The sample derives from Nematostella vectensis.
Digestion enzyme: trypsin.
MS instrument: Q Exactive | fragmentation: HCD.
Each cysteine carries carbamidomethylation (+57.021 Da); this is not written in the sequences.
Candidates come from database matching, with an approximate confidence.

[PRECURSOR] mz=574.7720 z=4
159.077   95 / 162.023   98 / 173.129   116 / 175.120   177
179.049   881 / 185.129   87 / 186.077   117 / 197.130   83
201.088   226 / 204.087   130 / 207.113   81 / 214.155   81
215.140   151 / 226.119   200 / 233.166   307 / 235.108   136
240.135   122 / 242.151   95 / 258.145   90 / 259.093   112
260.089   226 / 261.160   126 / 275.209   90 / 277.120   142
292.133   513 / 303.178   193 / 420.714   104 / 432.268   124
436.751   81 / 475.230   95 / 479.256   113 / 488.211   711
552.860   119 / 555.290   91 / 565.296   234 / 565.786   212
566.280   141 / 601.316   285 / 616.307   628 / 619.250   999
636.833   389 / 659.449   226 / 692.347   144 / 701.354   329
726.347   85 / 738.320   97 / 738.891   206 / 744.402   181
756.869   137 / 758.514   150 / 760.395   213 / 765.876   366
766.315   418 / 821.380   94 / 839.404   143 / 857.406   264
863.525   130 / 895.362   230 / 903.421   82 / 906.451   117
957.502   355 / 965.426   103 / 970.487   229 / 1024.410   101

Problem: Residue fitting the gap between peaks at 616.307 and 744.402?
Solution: Observed difference: 128.095. Matching residue: lysine (K). Residue mass: 128.095.

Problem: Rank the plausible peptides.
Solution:
1) RSEDMFEEAAEEKKPSEQR (99%)

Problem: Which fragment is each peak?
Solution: 175.120 y1, 303.178 y2, 616.307 y5, 744.402 y6, 436.751 y7++, 601.316 y10++, 636.833 y11++, 701.354 y12++, 765.876 y13++, 839.404 y14++, 488.211 b4, 619.250 b5, 766.315 b6, 895.362 b7, 1024.410 b8, 692.347 y12-H2O++, 756.869 y13-H2O++, 201.088 internal-EA, 240.135 internal-EK-H2O, 258.145 internal-EK, 259.093 internal-EE, 277.120 internal-FE